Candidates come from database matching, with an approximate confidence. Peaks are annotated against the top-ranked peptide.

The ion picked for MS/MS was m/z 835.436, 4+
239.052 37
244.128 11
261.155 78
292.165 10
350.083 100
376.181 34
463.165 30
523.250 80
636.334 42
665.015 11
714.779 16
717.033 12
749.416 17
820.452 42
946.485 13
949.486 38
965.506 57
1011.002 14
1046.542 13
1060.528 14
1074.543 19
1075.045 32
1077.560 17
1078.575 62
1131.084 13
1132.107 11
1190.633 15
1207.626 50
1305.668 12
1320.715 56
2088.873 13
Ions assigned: 244.128 [y(2)-NH3], 261.155 [y(2)], 376.181 [y(3)], 523.250 [y(4)], 636.334 [y(5)], 717.033 [b(18)^3+], 749.416 [y(6)], 820.452 [y(7)], 949.486 [y(8)], 1060.528 [y(9)-NH3], 1075.045 [b(18)^2+], 1077.560 [y(9)], 1190.633 [y(10)]
Assignment: SVINYQPNIDKLEQQHQLIQEALIFDNK (90%)
Formula: C149H236N40O47 | Matched intensity: 45% | Cleavages seen: 9 of 27 | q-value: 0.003

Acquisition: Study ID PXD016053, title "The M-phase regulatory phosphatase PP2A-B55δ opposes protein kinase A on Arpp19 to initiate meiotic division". Organism: Xenopus laevis. Protease used: trypsin. The data come from Q Exactive Plus.